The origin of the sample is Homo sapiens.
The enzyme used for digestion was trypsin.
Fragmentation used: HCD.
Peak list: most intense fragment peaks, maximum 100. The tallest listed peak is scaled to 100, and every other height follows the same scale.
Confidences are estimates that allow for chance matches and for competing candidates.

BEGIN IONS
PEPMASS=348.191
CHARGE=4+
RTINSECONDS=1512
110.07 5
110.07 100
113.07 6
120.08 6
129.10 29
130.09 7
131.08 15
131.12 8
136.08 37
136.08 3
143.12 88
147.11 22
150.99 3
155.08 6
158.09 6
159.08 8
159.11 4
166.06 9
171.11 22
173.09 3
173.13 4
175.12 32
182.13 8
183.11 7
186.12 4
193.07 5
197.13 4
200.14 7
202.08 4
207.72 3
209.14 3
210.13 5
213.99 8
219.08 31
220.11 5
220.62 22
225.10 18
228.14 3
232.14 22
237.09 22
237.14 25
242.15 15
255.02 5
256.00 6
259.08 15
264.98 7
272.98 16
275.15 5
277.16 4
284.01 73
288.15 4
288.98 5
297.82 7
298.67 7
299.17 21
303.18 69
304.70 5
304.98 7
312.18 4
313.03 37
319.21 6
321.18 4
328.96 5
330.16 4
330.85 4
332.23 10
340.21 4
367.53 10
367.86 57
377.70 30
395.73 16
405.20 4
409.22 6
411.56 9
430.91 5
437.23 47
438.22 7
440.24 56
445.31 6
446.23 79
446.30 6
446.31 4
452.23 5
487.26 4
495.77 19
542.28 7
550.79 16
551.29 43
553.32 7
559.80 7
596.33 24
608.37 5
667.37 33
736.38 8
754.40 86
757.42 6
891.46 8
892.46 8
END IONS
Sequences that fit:
  TGLQVHSNLHAGR 0.99
Mods: none; Elemental formula: C58H96N22O18; Explained intensity: 59%; Cleavages seen: 11 of 12; From protein: Basic helix-loop-helix ARNT-like protein 2 (BMAL2, Q8WYA1); Location: 259-271; Organism: Homo sapiens
Fragment annotation:
- y1, 175.12
- y2, 232.14
- y3, 303.18
- y4, 440.24
- y4²⁺, 220.62
- y5, 553.32
- y5²⁺, 277.16
- y6, 667.37
- y7, 754.40
- y7²⁺, 377.70
- y8, 891.46
- y8²⁺, 446.23
- y8³⁺, 297.82
- y9²⁺, 495.77
- y9³⁺, 330.85
- y10²⁺, 559.80
- b2, 159.08
- y1-NH3, 158.09
- y7-H2O, 736.38
- y8-H2O²⁺, 437.23
- y10-H2O²⁺, 550.79
- y10-NH3²⁺, 551.29
- a2, 131.08
- internal-GL-CO, 143.12
- internal-GL, 171.11
- internal-QV-CO, 200.14
- internal-SN, 202.08
- internal-VH-CO, 209.14
- internal-HS, 225.10
- internal-QV, 228.14
- internal-VH, 237.14
- internal-LQ, 242.15
- internal-GLQ, 299.17
- internal-QVHS, 452.23
- immonium H, 110.07
- y8+i, 892.46